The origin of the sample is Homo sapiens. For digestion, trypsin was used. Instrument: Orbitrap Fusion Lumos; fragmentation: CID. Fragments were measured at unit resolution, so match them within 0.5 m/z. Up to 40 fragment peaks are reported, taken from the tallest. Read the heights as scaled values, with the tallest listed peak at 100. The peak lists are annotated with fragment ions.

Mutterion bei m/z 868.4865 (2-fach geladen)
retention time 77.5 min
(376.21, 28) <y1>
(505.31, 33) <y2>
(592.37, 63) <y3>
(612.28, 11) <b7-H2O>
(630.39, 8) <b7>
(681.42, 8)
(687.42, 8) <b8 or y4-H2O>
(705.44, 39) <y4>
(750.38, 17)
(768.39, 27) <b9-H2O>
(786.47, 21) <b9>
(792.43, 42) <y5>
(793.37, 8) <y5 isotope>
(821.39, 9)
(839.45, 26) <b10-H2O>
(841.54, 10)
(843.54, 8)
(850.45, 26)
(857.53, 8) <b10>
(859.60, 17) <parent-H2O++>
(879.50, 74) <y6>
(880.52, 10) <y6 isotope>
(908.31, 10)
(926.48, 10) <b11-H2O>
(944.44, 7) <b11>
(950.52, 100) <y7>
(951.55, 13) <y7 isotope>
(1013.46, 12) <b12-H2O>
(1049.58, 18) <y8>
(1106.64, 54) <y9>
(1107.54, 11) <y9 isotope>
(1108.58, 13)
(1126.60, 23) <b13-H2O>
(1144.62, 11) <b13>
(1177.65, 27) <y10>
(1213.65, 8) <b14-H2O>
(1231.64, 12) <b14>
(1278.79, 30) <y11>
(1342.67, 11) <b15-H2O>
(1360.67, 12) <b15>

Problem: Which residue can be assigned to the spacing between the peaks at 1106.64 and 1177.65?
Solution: Observed difference: 71.01. Matching residue: alanine (A). Residue mass: 71.04.

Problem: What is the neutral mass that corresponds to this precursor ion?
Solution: It is 1734.958 Da, since (m/z − 1.00728) × 2 gives that value.

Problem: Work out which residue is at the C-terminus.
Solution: K = lysine.

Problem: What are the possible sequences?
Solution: IASSVTAGVASSLSEK[TMT6plex] (prob. 0.99)

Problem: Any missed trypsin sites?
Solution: No.